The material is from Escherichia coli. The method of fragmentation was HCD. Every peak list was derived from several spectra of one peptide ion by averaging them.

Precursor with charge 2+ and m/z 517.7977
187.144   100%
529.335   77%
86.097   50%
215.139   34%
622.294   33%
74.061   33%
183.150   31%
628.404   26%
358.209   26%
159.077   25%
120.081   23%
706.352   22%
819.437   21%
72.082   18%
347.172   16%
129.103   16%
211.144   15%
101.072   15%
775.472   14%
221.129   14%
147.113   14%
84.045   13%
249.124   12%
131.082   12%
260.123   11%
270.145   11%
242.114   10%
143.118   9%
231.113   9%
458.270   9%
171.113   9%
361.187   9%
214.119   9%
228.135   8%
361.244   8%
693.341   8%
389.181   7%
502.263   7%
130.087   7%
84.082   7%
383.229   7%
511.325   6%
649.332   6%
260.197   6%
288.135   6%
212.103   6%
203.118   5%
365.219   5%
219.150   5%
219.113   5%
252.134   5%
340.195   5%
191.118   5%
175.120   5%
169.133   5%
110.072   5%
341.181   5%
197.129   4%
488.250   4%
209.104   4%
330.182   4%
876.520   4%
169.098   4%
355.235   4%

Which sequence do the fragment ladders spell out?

The precursor ion (m/z 517.7977, charge 2+) has a neutral mass of 1033.581 Da.

For the y series, read from the C-terminus and start from water plus a proton (19.018):
y1 147.113: +128.095 = K
y2 260.197: +113.084 = L/I
y3 361.244: +101.047 = T
y5 529.335: +168.091 = possibly A + P (order not shown)
y6 628.404: +99.069 = V
y7 775.472: +147.068 = F
y8 876.520: +101.048 = T
Intact peptide (MH+) less the final y ion: 158.07 = possibly A + S, or G + T (order not shown)

Starting from a proton (1.007), the b series reads from the N-terminus:
b2 159.077: +158.070 = possibly A + S, or G + T (order not shown)
b3 260.123: +101.046 = T

Result: (158.070 Da)TFV(168.091 Da)TLK, incomplete where a mass is shown. Each L may be isoleucine.

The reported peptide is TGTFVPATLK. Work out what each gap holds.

The gap of 158.070 is TG, calculated 158.069.
The gap of 168.091 is PA, calculated 168.090.
Peptide mass: 1033.581 Da (calculated).

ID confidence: 99%
Annotated peaks: 72.082 = V immonium, 74.061 = a1, 84.082 = K-NH3 immonium, 86.097 = L/I immonium, 120.081 = F immonium, 129.103 = y1-H2O, 130.087 = y1-NH3, 131.082 = a2, 147.113 = y1, 159.077 = b2, 242.114 = b3-H2O, 252.134 = int(PAT-H2O), 260.123 = b3, 260.197 = y2, 270.145 = int(PAT), 361.244 = y3, 383.229 = int(PATL), 389.181 = b4-H2O, 458.270 = y9-H2O^2, 488.250 = b5-H2O, 511.325 = y5-H2O, 529.335 = y5, 628.404 = y6, 775.472 = y7, 876.520 = y8